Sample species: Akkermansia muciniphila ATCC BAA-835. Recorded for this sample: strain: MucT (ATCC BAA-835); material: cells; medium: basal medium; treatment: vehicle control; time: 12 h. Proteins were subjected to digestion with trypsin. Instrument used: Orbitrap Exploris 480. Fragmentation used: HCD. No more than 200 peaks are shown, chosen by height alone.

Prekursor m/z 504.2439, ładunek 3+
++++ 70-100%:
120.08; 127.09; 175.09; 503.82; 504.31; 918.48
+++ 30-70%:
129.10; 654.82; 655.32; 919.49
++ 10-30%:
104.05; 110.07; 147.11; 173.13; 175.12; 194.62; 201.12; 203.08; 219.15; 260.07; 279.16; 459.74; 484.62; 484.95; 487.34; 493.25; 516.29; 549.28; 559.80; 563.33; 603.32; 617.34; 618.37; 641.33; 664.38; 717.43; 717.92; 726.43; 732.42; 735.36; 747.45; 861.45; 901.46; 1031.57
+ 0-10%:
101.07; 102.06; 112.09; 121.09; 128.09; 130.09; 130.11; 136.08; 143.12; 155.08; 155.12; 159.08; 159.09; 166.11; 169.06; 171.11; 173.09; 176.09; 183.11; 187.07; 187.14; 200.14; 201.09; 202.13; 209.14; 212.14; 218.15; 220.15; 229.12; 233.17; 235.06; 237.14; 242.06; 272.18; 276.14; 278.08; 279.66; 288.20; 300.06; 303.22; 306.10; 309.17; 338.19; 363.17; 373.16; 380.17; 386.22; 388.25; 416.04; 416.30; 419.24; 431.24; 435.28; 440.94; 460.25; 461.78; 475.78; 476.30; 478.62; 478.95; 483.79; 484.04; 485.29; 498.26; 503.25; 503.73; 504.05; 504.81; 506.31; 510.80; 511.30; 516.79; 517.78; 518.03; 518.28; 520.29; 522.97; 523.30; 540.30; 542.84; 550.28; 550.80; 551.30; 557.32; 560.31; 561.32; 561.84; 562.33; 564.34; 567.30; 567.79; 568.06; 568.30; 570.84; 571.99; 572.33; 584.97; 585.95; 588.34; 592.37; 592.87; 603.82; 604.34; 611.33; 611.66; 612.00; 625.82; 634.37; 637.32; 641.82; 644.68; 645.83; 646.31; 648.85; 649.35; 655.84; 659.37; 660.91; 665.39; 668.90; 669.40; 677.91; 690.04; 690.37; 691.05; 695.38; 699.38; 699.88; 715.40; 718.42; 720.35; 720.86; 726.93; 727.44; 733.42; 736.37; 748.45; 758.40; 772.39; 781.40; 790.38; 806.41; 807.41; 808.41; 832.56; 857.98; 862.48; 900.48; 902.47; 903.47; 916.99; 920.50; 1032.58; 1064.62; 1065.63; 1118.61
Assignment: AMCSSIGENMALRK (firm)
Modified residues: none
Chemical formula: C60H107N19O20S3
Bonds covered: 12 of 13
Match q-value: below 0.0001
Source protein: Elongation factor Ts (tsf, B2UPX5)
Residues: 129-142
Protein's organism: Akkermansia muciniphila
Order taken from the database: A1-M2
Assignments: {"102.06": "imm E", "104.05": "imm M", "112.09": "imm R-NH3", "129.10": "y1-H2O+", "130.09": "y1-NH3+", "130.11": "y1-H2O+ 13C", "147.11": "y1+", "175.09": "a2+", "176.09": "a2+ 13C", "200.14": "y3-NH3++", "203.08": "b2+", "260.07": "int(CSS-H2O)", "278.08": "int(CSS)", "303.22": "y2+", "306.10": "b3+", "416.30": "y3+", "431.24": "y7++", "459.74": "y8++", "487.34": "y4+", "516.29": "y9++", "516.79": "y9++ 13C", "550.80": "y10-H2O++", "551.30": "y10-H2O++ 13C", "559.80": "y10++", "560.31": "y10++ 13C", "603.32": "y11++", "603.82": "y11++ 13C", "618.37": "y5+", "646.31": "y12-NH3++", "654.82": "y12++", "655.32": "y12++ 13C", "715.40": "y6-NH3+", "732.42": "y6+", "733.42": "y6+ 13C", "901.46": "y8-NH3+", "902.47": "y8-NH3+ 13C", "903.47": "y8-NH3+ 13C2", "918.48": "y8+", "919.49": "y8+ 13C", "1031.57": "y9+", "1032.58": "y9+ 13C"}